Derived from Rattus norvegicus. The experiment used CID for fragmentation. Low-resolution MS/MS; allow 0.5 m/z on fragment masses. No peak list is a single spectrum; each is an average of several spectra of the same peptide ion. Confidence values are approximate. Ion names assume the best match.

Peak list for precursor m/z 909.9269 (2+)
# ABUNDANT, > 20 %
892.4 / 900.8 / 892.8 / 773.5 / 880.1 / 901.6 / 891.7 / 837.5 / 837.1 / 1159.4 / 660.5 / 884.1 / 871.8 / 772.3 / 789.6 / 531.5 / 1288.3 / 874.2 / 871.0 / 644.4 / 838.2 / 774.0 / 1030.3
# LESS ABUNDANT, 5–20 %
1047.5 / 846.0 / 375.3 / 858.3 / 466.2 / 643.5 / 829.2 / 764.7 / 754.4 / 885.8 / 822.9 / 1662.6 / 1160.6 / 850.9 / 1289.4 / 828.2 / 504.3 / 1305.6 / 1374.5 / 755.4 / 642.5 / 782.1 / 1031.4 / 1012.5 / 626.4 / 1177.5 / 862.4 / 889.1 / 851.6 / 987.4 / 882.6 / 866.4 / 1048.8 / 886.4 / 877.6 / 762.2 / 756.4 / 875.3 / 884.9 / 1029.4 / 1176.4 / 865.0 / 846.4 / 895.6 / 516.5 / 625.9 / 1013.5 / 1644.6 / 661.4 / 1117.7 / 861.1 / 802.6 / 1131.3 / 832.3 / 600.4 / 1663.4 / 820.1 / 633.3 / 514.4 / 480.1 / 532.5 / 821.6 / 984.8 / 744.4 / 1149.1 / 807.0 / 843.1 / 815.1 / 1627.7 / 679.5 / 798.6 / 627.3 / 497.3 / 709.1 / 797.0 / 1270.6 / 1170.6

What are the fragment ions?
* 375.3 = y3 +LSR
* 531.5 = y4 +R
* 660.5 = y5 +E
* 789.6 = y6 +E
* 1047.5 = y8 +EE
* 1176.4 = y9 +E
* 1305.6 = y10 +E
* 782.1 = y12++ +QE
* 846.0 = y13++ +Q
* 772.3 = b6
* 1030.3 = b8 +EE
* 1159.4 = b9 +E
* 1644.6 = b13
* 837.1 = y13-H2O++
* 497.3 = b4-NH3
* 626.4 = b5-NH3
* 754.4 = b6-H2O
* 1012.5 = b8-H2O
* 1270.6 = b10-H2O
* 1627.7 = b13-NH3
* 744.4 = a6
* 900.8 = precursor-H2O++
* 532.5 = y4 isotope
* 661.4 = y5 isotope
* 1013.5 = b8-H2O isotope
* 1031.4 = b8 isotope
* 1160.6 = b9 isotope

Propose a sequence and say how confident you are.
KQQEEEEEEERLSR (confidence 99%)

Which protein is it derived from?
Chromogranin-A (Chga, P10354), residues 341 to 354.

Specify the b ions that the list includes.
b6, b8, b9 and b13.

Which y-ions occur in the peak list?
y3, y4, y5, y6, y8, y9, y10, y12 and y13.